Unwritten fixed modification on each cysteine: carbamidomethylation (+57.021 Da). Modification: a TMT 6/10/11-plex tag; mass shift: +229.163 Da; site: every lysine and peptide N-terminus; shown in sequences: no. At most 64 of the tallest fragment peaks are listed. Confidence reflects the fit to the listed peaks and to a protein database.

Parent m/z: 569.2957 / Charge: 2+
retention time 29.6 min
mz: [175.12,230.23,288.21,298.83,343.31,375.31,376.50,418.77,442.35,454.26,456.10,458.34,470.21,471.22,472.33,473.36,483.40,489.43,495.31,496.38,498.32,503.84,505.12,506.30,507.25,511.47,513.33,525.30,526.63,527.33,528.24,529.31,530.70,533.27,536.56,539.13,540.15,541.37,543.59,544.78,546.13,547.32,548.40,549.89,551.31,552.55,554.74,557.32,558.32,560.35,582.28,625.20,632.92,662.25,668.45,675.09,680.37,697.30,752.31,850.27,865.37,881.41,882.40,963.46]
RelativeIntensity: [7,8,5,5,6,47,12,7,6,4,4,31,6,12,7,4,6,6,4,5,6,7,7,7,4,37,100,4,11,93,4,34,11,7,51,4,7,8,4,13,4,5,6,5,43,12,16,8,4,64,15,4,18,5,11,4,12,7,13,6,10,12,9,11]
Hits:
- LDS(+79.97)PQIR [strong, 95%]
Theoretical neutral mass: 1136.5794 Da | Share of listed intensity explained: 43% | Bond coverage: 5 of 6 | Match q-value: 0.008 | Protein: SLIT-ROBO Rho GTPase-activating protein 2 (SRGAP2, O75044) | Protein positions: 914-920 | Organism: Homo sapiens | Precursor neutral mass: 1136.577 Da | Residues whose order the peaks leave open: P4-Q5
Peak labels: 175.12 [y1], 288.21 [y2], 343.31 [b1], 458.34 [b2], 496.38 [y4-NH3], 513.33 [y4], 527.33 [b3-H3PO4], 528.24 [b3-H3PO4 isotope], 560.35 [precursor-H2O++], 582.28 [y5-H3PO4], 625.20 [b3], 662.25 [y5-H2O], 680.37 [y5], 697.30 [y6-H3PO4], 752.31 [b5-H3PO4], 865.37 [b6-H3PO4], 963.46 [b6]

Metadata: Source species: Homo sapiens. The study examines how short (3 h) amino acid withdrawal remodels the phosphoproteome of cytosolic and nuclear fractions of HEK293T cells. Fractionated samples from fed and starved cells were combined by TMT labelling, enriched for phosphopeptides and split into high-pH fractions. Sample conditions: strain: HEK293T; material: cells; extract: phosphopeptide enrichment (Fe-NTA); fraction: 3. Enzyme: trypsin. Instrument: Orbitrap Fusion Lumos (fragmentation by CID). Fragment m/z values are accurate only to about 0.5.